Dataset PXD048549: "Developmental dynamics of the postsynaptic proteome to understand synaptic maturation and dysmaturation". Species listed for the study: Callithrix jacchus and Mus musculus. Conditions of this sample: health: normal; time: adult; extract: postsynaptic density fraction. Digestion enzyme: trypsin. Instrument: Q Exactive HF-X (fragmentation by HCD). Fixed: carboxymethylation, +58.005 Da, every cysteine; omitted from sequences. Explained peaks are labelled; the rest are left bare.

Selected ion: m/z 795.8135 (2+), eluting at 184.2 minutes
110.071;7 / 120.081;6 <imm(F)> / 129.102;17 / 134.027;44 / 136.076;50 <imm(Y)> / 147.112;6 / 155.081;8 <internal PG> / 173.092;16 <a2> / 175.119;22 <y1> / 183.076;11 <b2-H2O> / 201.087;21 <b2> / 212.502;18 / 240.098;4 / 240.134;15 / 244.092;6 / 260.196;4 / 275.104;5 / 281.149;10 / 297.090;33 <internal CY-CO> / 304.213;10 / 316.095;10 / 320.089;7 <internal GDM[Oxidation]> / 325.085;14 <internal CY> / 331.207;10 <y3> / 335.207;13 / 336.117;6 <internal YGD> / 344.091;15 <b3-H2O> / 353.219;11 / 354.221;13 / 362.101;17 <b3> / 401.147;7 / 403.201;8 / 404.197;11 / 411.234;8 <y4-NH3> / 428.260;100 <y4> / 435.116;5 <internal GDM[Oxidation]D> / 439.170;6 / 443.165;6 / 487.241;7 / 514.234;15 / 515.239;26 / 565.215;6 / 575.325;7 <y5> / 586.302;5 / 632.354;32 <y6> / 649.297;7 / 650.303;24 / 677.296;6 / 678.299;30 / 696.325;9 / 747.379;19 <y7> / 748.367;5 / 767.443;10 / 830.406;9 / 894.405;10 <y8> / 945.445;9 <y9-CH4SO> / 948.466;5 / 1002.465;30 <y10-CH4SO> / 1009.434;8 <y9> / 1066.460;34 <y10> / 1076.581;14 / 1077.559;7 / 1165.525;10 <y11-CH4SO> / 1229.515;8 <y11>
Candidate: EACYGDM[Oxidation]DGFPGVR
ID confidence: firm
Calculated monoisotopic mass: 1589.6126 Da
Precursor error: -0.1 ppm
Intensity explained: 55%
Bonds covered: 11 of 13
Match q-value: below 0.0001
Protein: Brevican core protein (BCAN, U3DP31)
Protein positions: 222-235
Taxon: Callithrix jacchus